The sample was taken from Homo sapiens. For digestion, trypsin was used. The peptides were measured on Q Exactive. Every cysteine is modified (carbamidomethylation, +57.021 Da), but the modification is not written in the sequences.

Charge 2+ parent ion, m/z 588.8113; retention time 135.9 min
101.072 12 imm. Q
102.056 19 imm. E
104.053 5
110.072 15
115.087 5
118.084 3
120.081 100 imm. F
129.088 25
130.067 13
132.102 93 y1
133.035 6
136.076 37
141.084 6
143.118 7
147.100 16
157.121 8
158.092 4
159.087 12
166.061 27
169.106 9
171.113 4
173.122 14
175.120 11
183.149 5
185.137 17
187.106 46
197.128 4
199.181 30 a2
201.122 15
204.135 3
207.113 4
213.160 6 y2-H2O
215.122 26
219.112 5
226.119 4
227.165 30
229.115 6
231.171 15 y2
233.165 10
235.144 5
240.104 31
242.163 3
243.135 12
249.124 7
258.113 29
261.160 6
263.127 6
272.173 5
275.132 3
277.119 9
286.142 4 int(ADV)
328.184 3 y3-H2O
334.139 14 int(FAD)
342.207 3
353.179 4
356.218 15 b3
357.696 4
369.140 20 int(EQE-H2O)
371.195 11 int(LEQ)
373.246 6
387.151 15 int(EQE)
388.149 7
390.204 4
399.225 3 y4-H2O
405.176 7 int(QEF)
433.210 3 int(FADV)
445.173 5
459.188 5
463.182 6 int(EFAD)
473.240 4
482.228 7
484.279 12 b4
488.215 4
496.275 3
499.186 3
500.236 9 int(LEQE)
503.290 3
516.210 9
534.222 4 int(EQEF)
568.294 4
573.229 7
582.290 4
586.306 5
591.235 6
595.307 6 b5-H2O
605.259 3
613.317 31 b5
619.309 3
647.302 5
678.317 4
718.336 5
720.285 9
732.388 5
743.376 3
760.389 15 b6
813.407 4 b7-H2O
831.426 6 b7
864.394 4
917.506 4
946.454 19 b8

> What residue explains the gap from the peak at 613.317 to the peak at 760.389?
That is a gap of 147.072, so it matches phenylalanine (F) (residue mass 147.068).

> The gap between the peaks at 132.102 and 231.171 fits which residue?
A difference of 99.069 is observed; it matches valine (V), residue mass 99.068.

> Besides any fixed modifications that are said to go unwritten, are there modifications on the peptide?
No.

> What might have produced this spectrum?
LLEQEFADVI
Reliability: 0.99
Also possible: n/a